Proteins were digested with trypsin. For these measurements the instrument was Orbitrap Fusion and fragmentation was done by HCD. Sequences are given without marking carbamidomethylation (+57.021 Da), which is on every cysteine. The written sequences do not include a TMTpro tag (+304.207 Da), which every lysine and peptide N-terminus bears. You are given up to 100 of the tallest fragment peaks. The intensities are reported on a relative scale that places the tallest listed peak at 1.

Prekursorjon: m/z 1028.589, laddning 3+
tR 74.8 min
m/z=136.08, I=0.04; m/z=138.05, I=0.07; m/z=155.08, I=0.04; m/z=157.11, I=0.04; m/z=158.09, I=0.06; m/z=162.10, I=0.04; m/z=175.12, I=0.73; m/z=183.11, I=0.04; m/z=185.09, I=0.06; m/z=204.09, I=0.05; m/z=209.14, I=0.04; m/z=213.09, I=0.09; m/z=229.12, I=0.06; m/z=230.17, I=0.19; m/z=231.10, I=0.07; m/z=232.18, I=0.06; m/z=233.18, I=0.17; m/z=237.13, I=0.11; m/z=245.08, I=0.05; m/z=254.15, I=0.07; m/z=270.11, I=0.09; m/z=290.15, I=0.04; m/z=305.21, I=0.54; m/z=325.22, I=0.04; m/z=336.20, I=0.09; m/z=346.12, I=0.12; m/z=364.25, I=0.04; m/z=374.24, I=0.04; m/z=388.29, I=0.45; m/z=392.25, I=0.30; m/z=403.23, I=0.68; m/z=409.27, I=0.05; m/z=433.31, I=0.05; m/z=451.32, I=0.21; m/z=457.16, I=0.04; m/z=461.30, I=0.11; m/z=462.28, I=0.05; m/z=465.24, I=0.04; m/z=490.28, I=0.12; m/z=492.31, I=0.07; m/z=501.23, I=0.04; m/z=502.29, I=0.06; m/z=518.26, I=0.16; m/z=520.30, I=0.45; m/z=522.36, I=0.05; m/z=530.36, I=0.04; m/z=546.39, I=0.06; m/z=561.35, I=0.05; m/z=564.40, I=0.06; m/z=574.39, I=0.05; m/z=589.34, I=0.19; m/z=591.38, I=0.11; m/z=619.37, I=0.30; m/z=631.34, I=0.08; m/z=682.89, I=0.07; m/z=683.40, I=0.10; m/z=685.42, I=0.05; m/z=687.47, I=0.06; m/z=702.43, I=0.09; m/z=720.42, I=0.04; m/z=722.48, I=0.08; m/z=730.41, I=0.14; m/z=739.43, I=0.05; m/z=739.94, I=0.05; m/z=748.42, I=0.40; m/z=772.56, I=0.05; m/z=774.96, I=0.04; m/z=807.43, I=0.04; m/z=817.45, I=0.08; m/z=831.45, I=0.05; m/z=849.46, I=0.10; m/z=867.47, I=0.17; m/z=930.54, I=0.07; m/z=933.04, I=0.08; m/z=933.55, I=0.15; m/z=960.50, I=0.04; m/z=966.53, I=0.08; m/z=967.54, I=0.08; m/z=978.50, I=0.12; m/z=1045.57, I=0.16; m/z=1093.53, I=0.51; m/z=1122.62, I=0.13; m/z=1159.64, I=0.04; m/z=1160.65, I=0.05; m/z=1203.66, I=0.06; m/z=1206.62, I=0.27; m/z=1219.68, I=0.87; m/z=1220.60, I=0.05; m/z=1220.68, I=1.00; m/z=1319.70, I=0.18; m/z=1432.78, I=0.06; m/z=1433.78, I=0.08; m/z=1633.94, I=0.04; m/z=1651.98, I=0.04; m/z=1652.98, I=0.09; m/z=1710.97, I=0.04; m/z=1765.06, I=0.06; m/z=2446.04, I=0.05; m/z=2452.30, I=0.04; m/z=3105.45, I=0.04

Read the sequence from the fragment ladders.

The precursor, m/z 1028.589 with charge state 3+, has neutral mass 3082.745 Da.

From the C-terminus, the y series, with water plus one proton (19.018) as its origin:
y1 175.12: +156.10 = R
y2 290.15: +115.03 = D
y3 403.23: +113.08 = L/I
y4 518.26: +115.03 = D
y5 631.34: +113.08 = L/I
y6 730.41: +99.07 = V
y7 867.47: +137.06 = H
y8 966.53: +99.06 = V
y? 1122.62: +156.09 = a mass that would fit R, or G + V
y? 1219.68: +97.06 = P
y? 1651.98: +432.30 = K(+304.21)
y? 1765.06: +113.08 = L/I
Subtract the last y ion from the whole peptide (MH+): 1318.69 = residues left unassigned

b ladder, starting at 1.007 for a proton, read from the N-terminus:
b1 392.25: +391.24 = S with the terminal +304.21
b2 520.30: +128.05 = Q
b3 619.37: +99.07 = V
b4 748.42: +129.05 = E
b5 849.46: +101.04 = T
b6 978.50: +129.04 = E
b7 1093.53: +115.03 = D
b8 1206.62: +113.09 = L/I
b9 1319.70: +113.08 = L/I
b10 1432.78: +113.08 = L/I

Together the steps give SQVETEDLLLKP<gap 156.09>VHVLDLDR, with each open stretch written as its mass. L = Leu or Ile.

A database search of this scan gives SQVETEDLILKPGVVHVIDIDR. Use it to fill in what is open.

The gap of 156.09 is GV, calculated 156.090.
Its calculated mass is 3082.752 Da, and the precursor gives 3082.745.

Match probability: 99%
Labelled peaks:
175.12 y_1
290.15 y_2
403.23 y_3
518.26 y_4
631.34 y_5
730.41 y_6
867.47 y_7
966.53 y_8
1122.62 y_10
1219.68 y_11
1651.98 y_12
1765.06 y_13
392.25 b_1
520.30 b_2
619.37 b_3
748.42 b_4
849.46 b_5
978.50 b_6
1093.53 b_7
1206.62 b_8
1319.70 b_9
1432.78 b_10
933.04 b_11(2+)
157.11 y_1-H2O
158.09 y_1-NH3
501.23 y_4-NH3
502.29 b_2-H2O
831.45 b_5-H2O
960.50 b_6-H2O
364.25 a_1
492.31 a_2
591.38 a_3
720.42 a_4
155.08 internal-PG
209.14 internal-VH-CO
213.09 internal-ET-H2O
229.12 internal-VE
231.10 internal-ET
237.13 internal-VH
245.08 internal-ED
254.15 internal-PGV
336.20 internal-VVH
346.12 internal-TED
465.24 internal-HVID
490.28 internal-PGVVH
530.36 internal-KP
546.39 internal-LK
589.34 internal-PGVVHV
772.56 internal-LILK
305.21 intact tag
933.55 b_11(2+) iso1
967.54 y_8 iso1
1220.68 y_11 iso1
1433.78 b_10 iso1